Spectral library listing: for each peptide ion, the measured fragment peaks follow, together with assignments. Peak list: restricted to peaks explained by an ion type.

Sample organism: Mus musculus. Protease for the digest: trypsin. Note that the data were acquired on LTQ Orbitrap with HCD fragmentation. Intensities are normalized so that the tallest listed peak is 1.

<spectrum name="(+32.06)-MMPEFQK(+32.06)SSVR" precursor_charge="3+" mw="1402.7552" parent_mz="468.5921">
<MZ>120.080 136.109 158.092 175.119 199.108 227.102 358.141 374.170 442.269 448.250 497.782 506.790 546.805 555.316 608.404 620.836 736.465 866.502 883.530 1012.571 1109.627</MZ>
<abundance>0.050 1.000 0.076 0.497 0.066 0.125 0.053 0.050 0.219 0.098 0.048 0.124 0.081 0.786 0.100 0.352 0.085 0.054 0.196 0.161 0.110</abundance>
<assignment>"immonium F" "a1" "y1-NH3" "y1" "internal-PE-CO" "internal-PE" "internal-MPE" "internal-PEF" "y7++" "y4" "y8-H2O++" "y8++" "y9-NH3++" "y9++" "y5" "y10++" "y6" "y7-NH3" "y7" "y8" "y9"</assignment>
</spectrum>
Estimated probability: 90%